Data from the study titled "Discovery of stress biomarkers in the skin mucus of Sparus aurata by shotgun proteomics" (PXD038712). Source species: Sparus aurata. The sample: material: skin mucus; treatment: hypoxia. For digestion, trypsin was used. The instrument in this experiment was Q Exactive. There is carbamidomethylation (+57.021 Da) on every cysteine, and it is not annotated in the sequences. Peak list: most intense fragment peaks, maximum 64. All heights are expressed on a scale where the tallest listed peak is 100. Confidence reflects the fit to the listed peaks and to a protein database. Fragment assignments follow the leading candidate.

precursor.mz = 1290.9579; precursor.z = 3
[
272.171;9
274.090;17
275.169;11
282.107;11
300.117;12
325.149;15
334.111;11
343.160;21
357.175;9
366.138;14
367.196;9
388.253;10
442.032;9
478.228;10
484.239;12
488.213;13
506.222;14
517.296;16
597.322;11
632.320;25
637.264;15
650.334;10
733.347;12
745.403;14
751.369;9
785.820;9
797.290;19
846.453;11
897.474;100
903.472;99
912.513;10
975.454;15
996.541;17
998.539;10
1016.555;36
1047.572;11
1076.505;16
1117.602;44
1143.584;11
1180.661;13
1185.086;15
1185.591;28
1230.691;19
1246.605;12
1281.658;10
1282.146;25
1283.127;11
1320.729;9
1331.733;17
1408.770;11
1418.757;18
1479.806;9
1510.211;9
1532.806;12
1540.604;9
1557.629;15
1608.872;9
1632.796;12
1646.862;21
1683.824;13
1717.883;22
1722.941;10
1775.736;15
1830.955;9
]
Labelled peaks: y2 +QK at 275.169; y3 +I at 388.253; y4 +E at 517.296; y5 +D at 632.320; y6 +I at 745.403; y7 +T at 846.453; y8 +G at 903.472; y9 +I at 1016.555; y10 +T at 1117.602; y11 +L at 1230.691; y12 +T at 1331.733; y13 +S at 1418.757; y14 +N at 1532.806; y15 +N at 1646.862; y16 +A at 1717.883; y17 +L at 1830.955; b3 +EVN at 343.160; b4 +Y at 506.222; b5 +M at 637.264; b6 +C at 797.290; b13 at 1557.629; y9-H2O at 998.539; b3-H2O at 325.149; b4-H2O at 488.213; b13-NH3 at 1540.604; a4 at 478.228; PDS-H2O internal at 282.107; PDS internal at 300.117; PDSLA internal at 484.239; PDSLAL internal at 597.322
Peptide: EVNYMCPLNSEGYPDSLALANNSTLTIGTIDEIQK (prob. 0.99)
Chemical formula: C166H264N42O60S2 | Monoisotopic mass: 3869.8339 Da | Precursor error: +4.6 ppm | Share of listed intensity explained: 53% | Bonds covered: 21 of 34 | From protein: DNA damage-binding protein 1 (DDB1, A0A671TT62) | Position in protein: 675-709 | Protein's organism: Sparus aurata | Measured neutral mass: 3869.852 Da